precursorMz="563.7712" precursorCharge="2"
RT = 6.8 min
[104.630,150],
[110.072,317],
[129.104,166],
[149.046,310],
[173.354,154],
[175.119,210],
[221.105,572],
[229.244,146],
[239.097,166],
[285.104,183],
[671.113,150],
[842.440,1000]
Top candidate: M[+15.9949]HPQLEAER (prob. 90%)
PTMs: oxidation on M1 | Formula: C46H75N15O16S | Theoretical neutral mass: 1125.5237 Da | Matched intensity: 65% | Protein match: COX assembly mitochondrial protein 2 (CMC2, Q3E7A4) | Protein positions: 1-9 | Taxon: Saccharomyces cerevisiae | Stretches of unproven order: M1-H2, P3-E8
Labelled peaks:
imm H 110.072
y1 175.119
b2-CH4SO 221.105
b2 285.104
y7 842.440

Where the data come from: The sample originates from Saccharomyces cerevisiae. The peptides result from digestion with trypsin. Frag. method: HCD.